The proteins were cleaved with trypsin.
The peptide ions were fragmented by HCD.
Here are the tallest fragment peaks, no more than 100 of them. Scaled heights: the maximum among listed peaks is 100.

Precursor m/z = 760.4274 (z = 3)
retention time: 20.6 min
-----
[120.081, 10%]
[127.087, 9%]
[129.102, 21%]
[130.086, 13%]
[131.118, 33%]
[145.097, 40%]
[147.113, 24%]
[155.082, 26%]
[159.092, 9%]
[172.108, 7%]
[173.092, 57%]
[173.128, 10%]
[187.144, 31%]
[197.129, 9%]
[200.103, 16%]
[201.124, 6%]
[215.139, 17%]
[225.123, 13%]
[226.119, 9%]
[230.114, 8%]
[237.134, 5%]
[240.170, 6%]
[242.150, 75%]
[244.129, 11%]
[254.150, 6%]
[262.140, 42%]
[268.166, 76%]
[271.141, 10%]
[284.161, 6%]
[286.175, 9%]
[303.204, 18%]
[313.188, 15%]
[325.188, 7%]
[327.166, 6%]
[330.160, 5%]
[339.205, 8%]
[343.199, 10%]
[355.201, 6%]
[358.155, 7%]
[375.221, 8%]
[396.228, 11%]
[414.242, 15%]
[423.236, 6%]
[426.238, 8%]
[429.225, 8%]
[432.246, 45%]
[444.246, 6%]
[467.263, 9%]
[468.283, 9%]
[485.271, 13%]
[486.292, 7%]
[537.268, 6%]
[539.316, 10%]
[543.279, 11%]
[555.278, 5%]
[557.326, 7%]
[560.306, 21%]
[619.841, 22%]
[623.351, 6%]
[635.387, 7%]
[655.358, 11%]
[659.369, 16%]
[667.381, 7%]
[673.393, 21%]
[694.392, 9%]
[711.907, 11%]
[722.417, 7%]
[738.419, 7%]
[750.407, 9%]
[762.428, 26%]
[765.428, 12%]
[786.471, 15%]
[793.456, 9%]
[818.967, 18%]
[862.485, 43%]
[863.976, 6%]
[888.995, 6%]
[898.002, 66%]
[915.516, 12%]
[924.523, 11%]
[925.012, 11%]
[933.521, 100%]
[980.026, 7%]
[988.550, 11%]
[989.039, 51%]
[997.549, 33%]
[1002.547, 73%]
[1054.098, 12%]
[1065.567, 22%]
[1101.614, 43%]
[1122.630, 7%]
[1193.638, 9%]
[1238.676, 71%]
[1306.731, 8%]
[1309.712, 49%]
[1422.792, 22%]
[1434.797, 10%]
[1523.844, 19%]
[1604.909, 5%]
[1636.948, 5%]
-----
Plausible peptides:
  ATLQAASLTLAHVSELLQGIDK (prob. 99%)
Chemical formula: C100H171N27O33; Matched intensity: 79%; Backbone bonds with an ion: 20 of 21; Neutral mass: 2278.260 Da
Assigned peaks: 129.102 y1-H2O; 130.086 y1-NH3; 145.097 a2; 147.113 y1; 155.082 b2-H2O; 172.108 internal-QA-CO; 173.092 b2; 173.128 internal-SL-CO; 187.144 internal-TL-CO; 197.129 internal-TL-H2O; 200.103 internal-QA; 201.124 internal-SL; 215.139 internal-TL; 230.114 internal-AAS; 237.134 internal-HV; 242.150 internal-LQ; 244.129 y2-H2O; 262.140 y2; 268.166 b3-H2O; 271.141 internal-QAA; 286.175 b3; 313.188 internal-LQA; 325.188 internal-TLQ-H2O; 343.199 internal-TLQ; 375.221 y3; 396.228 b4-H2O; 423.236 internal-TLAH; 432.246 y4; 467.263 b5-H2O; 485.271 b5; 543.279 y5-NH3; 560.306 y5; 619.841 y11++; 655.358 y12++; 673.393 y6; 711.907 y13++; 738.419 b8-H2O; 762.428 y14++; 786.471 y7; 818.967 y15++; 862.485 y16++; 888.995 y17-H2O++; 898.002 y17++; 915.516 y8; 924.523 b18++; 925.012 y18-NH3++; 933.521 y18++; 988.550 y19-H2O++; 989.039 y19-NH3++; 997.549 y19++; 1002.547 y9; 1054.098 y20++; 1101.614 y10; 1238.676 y11; 1309.712 y12; 1422.792 y13; 1523.844 y14